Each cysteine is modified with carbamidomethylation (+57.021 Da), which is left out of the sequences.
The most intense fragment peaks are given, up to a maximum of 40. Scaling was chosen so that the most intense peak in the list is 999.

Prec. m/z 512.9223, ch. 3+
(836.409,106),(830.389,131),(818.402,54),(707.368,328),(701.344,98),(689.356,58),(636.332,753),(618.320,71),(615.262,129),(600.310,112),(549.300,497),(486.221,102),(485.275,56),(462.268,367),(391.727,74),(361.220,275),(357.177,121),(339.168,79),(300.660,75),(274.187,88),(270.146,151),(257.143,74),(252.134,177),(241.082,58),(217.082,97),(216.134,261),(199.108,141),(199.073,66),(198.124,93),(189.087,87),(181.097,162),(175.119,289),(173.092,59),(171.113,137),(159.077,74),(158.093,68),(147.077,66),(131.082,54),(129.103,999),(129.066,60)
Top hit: SKPTASEEASSTSVR (98%)
Modified residues: none
Formula: C61H105N19O27
Intensity explained: 72%
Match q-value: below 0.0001
From protein: MICOS complex subunit MIC60 (IMMT, A0ABI7VZU1)
Position in protein: 180-194
Taxon: Felis catus
Observed mass: 1535.745 Da
Residues the ladder does not order: S1-K2, P3-A5, S6-E7
Ion assignments:
(836.409,106) "y8",(830.389,131) "b8",(818.402,54) "y8-H2O",(707.368,328) "y7",(701.344,98) "b7",(689.356,58) "y7-H2O",(636.332,753) "y6",(618.320,71) "y6-H2O",(615.262,129) "int PTASEE",(600.310,112) "?",(549.300,497) "y5",(486.221,102) "b10-NH3++",(485.275,56) "b5",(462.268,367) "y4",(391.727,74) "?",(361.220,275) "y3",(357.177,121) "int PTAS",(339.168,79) "?",(300.660,75) "?",(274.187,88) "y2",(270.146,151) "int PTA",(257.143,74) "?",(252.134,177) "int PTA-H2O",(241.082,58) "?",(217.082,97) "int SE",(216.134,261) "b2",(199.108,141) "b2-NH3",(199.073,66) "int SE-H2O",(198.124,93) "b2-H2O",(189.087,87) "int ST",(181.097,162) "?",(175.119,289) "y1",(173.092,59) "int TA",(171.113,137) "?",(159.077,74) "int AS",(158.093,68) "y1-NH3",(147.077,66) "?",(131.082,54) "int AS-CO",(129.103,999) "?",(129.066,60) "?"

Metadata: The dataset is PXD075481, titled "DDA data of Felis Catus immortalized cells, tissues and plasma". The material is from Felis catus. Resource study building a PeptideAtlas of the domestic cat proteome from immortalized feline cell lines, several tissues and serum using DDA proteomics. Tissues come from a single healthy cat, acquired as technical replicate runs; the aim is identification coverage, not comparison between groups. Conditions of this sample: material: brain tissue; health: healthy. Cleavage enzyme: trypsin. Acquisition: HCD on Q Exactive HF.